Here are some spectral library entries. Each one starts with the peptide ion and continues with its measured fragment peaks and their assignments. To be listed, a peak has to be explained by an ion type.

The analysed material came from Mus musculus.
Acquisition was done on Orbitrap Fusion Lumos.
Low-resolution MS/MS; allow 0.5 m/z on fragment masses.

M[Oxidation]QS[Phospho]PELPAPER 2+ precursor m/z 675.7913
157.15	19 y1-H2O
175.12	23 y1
258.15	13 b2-H2O
259.06	22 b2-NH3
276.10	15 b2
345.18	21 b3-H3PO4
401.18	18 y3
443.04	21 b3
472.25	27 y4
489.13	10 y9-H3PO4(2+)
552.23	13 y5-NH3
569.26	100 y5
570.35	33 y5 iso1
682.32	46 y6
683.26	13 y6 iso1
908.43	69 y8
909.35	29 y8 iso1
977.44	23 y9-H3PO4
978.46	14 y9-H3PO4 iso1
Match probability: 0.99

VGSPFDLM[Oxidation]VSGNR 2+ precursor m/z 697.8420
129.13	61 a2
157.08	82 b2
175.10	48 y1
244.17	44 b3
329.16	28 y3-NH3
340.23	45 y6(2+)
346.15	34 y3
433.21	69 y4
488.24	26 b5
532.26	63 y5
533.25	23 y5 iso1
576.31	95 y10(2+)
679.32	48 y6
680.29	27 y6 iso1
792.35	50 y7
907.36	100 y8
908.38	39 y8 iso1
1054.54	46 y9
1055.52	23 y9 iso1
Match probability: 0.99

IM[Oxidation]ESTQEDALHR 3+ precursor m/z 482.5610
175.13	100 y1
312.20	58 y2
390.26	44 b3
496.35	44 y4
558.90	33 b10-H2O(2+)
740.40	40 y6
Match probability: 0.99

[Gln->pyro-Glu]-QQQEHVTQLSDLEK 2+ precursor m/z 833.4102
129.12	77 y1-H2O
147.08	76 y1
240.10	50 b2
276.15	39 y2
351.04	17 b3-NH3
368.22	32 b3
389.21	38 y3
497.20	21 b4
504.25	23 y4
585.47	18 y10(2+)
591.26	35 y5
634.23	100 b5
635.24	30 b5 iso1
687.28	26 y6-NH3
704.29	27 y6
733.29	54 b6
734.28	30 b6 iso1
816.42	21 b7-H2O
933.41	64 y8
934.39	28 y8 iso1
962.47	48 b8
963.50	18 b8 iso1
1032.52	31 y9
1033.59	17 y9 iso1
1169.55	27 y10
1170.56	24 y10 iso1
1277.56	49 b11
1278.53	35 b11 iso1
Match probability: 0.99